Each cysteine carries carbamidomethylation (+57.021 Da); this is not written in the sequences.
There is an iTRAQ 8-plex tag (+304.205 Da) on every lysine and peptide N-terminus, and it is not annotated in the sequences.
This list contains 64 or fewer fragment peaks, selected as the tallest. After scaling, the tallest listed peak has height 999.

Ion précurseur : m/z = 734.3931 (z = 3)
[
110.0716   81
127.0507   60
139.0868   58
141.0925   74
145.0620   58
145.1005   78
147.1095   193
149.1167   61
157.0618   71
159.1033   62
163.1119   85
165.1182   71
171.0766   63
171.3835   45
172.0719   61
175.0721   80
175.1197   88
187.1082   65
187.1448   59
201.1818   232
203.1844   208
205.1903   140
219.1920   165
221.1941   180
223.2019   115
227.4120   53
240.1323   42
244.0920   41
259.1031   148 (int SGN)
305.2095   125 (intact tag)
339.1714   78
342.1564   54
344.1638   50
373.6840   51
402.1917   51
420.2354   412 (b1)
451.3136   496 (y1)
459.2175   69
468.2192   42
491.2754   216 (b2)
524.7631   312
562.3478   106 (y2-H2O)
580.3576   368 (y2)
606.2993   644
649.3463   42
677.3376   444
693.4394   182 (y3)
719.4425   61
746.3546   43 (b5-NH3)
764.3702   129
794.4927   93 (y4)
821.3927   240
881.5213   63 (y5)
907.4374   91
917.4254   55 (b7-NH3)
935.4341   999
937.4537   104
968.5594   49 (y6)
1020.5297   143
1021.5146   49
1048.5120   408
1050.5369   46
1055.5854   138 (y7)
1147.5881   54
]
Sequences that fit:
  DANASGNLVSSSTLEK (prob. 0.99)
Modified residues: only the fixed ones
Calculated mass: 2200.1797 Da
Precursor mass error: -10.1 ppm
Explained intensity: 27%
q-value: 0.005
Observed mass: 2200.157 Da
Stretches of unproven order: N3-V9

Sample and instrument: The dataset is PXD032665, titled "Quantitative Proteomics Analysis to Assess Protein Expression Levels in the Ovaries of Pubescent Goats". Sample organism: Capra hircus. Sample conditions: strain: Anhui white goat; material: ovary; itraq mix: prepubertal and pubertal ovaries. The protease here was trypsin. Measured on Q Exactive HF.